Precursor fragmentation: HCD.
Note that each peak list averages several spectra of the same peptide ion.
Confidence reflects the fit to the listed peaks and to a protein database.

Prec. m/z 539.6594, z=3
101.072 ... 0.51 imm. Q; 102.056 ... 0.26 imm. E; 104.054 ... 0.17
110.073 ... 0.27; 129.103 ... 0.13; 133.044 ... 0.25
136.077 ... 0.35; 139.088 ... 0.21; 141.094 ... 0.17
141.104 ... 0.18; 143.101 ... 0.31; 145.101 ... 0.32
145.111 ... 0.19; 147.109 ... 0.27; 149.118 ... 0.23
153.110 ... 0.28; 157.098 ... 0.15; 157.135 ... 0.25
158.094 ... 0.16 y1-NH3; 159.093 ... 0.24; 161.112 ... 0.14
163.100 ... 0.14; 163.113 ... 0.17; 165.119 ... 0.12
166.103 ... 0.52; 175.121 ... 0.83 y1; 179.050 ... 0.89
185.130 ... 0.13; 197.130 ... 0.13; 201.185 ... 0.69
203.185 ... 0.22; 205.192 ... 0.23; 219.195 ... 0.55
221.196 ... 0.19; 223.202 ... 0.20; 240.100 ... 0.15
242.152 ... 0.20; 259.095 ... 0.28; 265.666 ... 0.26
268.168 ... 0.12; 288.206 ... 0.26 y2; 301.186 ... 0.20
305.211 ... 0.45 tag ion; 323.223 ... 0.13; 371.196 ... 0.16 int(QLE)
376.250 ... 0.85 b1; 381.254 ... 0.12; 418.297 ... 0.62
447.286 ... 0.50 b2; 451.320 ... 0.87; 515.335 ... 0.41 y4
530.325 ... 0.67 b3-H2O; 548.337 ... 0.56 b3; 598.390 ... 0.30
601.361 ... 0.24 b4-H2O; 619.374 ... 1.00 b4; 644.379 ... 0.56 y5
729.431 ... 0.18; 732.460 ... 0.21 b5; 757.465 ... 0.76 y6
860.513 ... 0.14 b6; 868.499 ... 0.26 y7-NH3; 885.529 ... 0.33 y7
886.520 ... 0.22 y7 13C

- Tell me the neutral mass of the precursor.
  1615.956 Da, found by subtracting 1.00728 from the m/z and multiplying the difference by 3.

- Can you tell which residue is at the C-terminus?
  Arginine, R.

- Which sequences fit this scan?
  (+304.21)-AATALQLEQVLR
Confidence in the match: 99%

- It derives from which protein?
  RNA polymerase-associated protein RapA (rapA, P60240), residues 513 to 524.